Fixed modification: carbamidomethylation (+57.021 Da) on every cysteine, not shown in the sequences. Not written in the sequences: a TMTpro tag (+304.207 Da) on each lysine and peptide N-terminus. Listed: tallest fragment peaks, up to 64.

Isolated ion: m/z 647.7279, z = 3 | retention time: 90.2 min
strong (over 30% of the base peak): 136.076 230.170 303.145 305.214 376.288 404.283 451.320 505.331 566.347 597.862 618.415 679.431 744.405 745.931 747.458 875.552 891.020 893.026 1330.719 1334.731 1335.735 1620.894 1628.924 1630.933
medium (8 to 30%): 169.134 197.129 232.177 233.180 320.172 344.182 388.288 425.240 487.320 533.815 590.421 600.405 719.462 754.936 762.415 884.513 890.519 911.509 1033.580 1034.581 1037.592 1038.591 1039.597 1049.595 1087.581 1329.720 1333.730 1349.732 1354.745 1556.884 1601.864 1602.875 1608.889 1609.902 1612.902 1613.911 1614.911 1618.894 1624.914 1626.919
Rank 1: VTLEYRPVIDK (0.99)
Precursor mass error: +1.4 ppm
Share of listed intensity explained: 48%
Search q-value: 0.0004
From protein: Succinate dehydrogenase [ubiquinone] flavoprotein subunit, mitochondrial (Sdha, Q8K2B3)
Residues: 637-647
Taxon: Mus musculus
Measured neutral mass: 1940.162 Da
Residues whose order the peaks leave open: Y5-R6, P7-V8
Fragment ions: imm Y 136.076, int PV-CO 169.134, int PV 197.129, cleaved tag 305.214, int YR 320.172, int TLE 344.182, a1 376.288, b1 404.283, int PVID 425.240, y1 451.320, b2-H2O 487.320, b2 505.331, b6++ 533.815, y2 566.347, a3 590.421, y7++ 597.862, b3-H2O 600.405, b3 618.415, y3 679.431, a4 719.462, b10++ 745.931, b4 747.458, y5 875.552, b6-NH3 1049.595

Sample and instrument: organism=Mus musculus. Experimental condition: run type: fraction series; material: leukemia cells from xenograft; health: CRLF2-rearranged Ph-like B-cell acute lymphoblastic leukemia; treatment: ruxolitinib in vivo; extract: TiO2 phosphopeptide enrichment; mixed channels: ruxolitinib 0, 3, 7, 28, 56 days in two xenograft models; fraction: 17. Enzyme: trypsin. Setup: Q Exactive HF, HCD.